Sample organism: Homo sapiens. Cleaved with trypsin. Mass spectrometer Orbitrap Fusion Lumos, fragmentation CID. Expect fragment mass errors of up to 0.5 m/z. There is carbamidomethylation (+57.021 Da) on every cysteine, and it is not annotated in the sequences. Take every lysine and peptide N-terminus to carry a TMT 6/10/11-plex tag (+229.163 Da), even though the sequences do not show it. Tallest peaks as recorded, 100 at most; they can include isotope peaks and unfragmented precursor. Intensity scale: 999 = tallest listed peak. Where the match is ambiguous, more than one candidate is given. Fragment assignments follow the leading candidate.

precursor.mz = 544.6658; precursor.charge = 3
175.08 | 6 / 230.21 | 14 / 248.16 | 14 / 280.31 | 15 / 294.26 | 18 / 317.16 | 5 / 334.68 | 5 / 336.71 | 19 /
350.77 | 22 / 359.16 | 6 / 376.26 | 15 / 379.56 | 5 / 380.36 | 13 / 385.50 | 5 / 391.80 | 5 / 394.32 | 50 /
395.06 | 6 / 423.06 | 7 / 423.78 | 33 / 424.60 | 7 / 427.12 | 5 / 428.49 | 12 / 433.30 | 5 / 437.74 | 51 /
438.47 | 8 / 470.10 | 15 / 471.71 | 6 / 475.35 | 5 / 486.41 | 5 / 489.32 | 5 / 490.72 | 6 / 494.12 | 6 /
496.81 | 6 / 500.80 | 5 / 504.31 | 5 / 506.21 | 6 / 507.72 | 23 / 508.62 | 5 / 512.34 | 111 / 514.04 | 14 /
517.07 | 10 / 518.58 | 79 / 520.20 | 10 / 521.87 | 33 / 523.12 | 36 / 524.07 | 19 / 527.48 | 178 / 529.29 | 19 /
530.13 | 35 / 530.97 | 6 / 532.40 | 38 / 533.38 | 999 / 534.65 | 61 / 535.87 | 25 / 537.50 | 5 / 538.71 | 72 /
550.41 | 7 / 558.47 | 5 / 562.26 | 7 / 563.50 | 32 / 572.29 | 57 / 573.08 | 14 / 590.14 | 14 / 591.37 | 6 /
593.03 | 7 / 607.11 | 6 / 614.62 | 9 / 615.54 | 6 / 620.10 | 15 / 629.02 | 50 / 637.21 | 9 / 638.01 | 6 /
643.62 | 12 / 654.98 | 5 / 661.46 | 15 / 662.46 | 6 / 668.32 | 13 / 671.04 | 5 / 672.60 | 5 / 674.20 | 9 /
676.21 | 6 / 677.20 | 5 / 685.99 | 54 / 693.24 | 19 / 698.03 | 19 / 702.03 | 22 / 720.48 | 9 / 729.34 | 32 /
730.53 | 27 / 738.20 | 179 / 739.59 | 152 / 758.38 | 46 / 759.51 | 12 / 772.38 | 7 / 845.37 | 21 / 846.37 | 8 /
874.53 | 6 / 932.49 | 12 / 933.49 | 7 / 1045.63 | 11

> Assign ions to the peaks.
350.77 (b2^2), 394.32 (b3^2), 437.74 (b4^2), 521.87 (b6^2), 538.71 (p-H2O^3), 563.50 (b7-H2O^2), 629.02 (b8^2), 685.99 (b9^2), 729.34 (b10^2), 758.38 (y7), 759.51 (y7+i), 845.37 (y8), 846.37 (y8+i)

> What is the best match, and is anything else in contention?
{"KLSSPATLNSR": "confident"}